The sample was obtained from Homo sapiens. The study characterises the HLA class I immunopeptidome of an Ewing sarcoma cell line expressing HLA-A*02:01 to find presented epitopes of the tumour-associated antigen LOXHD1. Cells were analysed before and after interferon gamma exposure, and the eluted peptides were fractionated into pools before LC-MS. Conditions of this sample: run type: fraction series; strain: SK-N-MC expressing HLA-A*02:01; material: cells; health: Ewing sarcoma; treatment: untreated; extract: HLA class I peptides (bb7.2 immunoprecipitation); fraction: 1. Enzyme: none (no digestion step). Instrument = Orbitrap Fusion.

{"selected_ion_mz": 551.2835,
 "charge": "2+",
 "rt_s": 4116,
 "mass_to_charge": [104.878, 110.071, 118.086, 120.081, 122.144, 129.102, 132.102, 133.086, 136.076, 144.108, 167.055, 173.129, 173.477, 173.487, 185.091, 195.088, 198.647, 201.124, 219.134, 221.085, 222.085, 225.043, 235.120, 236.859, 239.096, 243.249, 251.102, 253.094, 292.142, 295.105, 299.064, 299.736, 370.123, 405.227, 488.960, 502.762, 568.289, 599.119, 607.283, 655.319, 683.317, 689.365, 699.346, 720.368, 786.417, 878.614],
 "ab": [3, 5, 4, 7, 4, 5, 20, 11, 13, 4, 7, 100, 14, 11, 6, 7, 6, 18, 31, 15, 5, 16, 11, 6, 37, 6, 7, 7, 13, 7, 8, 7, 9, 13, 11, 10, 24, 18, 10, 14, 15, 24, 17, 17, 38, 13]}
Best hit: SIDPHGLYSL
Conf.: 99%
Molecular formula: C50H76N12O16; Share of listed intensity explained: 56%; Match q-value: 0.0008; Protein match: Transcription regulator protein BACH1 (BACH1, O14867); Residues: 314-323; Organism: Homo sapiens; Precursor neutral mass: 1100.552 Da
Fragment ions:
- 132.10: y1+
- 219.13: y2+
- 689.37: y6+
- 786.42: y7+
- 201.12: b2+
- 607.28: b6+
- 720.37: b7+
- 173.13: a2+
- 195.09: internal HG
- 235.12: internal PH
- 251.10: internal YS
- 292.14: internal PHG
- 405.23: internal PHGL
- 568.29: internal PHGLY
- 655.32: internal PHGLYS
- 110.07: immonium H
- 136.08: immonium Y